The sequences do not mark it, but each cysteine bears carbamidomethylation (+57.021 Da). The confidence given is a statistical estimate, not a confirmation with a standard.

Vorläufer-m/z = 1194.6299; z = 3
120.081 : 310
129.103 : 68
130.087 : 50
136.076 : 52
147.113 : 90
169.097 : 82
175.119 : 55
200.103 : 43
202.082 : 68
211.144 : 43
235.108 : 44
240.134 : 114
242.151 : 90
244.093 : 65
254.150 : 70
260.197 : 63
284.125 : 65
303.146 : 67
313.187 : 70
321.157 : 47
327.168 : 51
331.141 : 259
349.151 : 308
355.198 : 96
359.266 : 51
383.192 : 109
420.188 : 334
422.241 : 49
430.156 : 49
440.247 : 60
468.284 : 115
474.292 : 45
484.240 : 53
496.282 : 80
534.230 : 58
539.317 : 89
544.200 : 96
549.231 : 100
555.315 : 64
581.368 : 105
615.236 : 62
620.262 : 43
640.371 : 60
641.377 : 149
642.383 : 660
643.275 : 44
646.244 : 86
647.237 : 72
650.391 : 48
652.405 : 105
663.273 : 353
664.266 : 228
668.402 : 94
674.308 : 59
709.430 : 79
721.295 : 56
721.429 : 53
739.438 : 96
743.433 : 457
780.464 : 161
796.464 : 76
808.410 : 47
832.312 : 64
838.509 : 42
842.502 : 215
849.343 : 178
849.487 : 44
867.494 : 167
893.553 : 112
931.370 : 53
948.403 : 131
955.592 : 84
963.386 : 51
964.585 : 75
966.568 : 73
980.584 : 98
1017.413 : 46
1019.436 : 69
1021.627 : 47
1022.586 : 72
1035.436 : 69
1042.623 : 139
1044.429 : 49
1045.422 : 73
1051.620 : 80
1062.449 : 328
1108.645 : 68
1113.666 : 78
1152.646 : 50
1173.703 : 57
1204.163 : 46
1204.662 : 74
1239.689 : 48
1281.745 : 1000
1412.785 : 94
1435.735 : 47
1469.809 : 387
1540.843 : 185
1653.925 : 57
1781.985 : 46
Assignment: [Carbamyl]-ASFANEDGQVSPGSLLLAGAIAGMPAASLVTPADVIK
Estimated confidence: 99%
Other contenders: none found
PTMs: carbamylation on the N-terminus
Formula: C157H257N41O52S
Precursor mass error: +6.5 ppm
Intensity explained: 64%
Cleavages seen: 22 of 36
Source protein: Electrogenic aspartate/glutamate antiporter SLC25A13, mitochondrial (SLC25A13, Q9UJS0)
Protein positions: 509-545
Peak annotations: imm. F 120.081, y(1)-H2O 129.103, y(1)-NH3 130.087, y(1) 147.113, internal PA 169.097, internal AGA 200.103, b(2) 202.082, internal SF 235.108, internal PAA 240.134, internal LAG 242.151, internal NE 244.093, y(2) 260.197, internal PAD 284.125, internal LAGA 313.187, a(3) 321.157, internal PAAS 327.168, b(3)-H2O 331.141, b(3) 349.151, internal PGSL 355.198, y(3) 359.266, internal PADV 383.192, b(4) 420.188, internal ANED 430.156, internal PGSLL 468.284, y(4) 474.292, b(5) 534.230, internal PAASLV 539.317, internal PGSLLL 581.368, y(13)++ 641.377, y(6) 642.383, b(6)-NH3 646.244, b(6) 663.273, y(7) 743.433, y(8) 842.502, y(9) 955.592, b(9) 963.386, y(10) 1042.623, b(10)-H2O 1044.429, b(10)-NH3 1045.422, b(10) 1062.449, y(13) 1281.745, y(14) 1412.785, y(15) 1469.809, y(16) 1540.843, y(17) 1653.925, y(19) 1781.985

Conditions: The sample originates from Homo sapiens. Digestion: trypsin. Acquired with HCD fragmentation.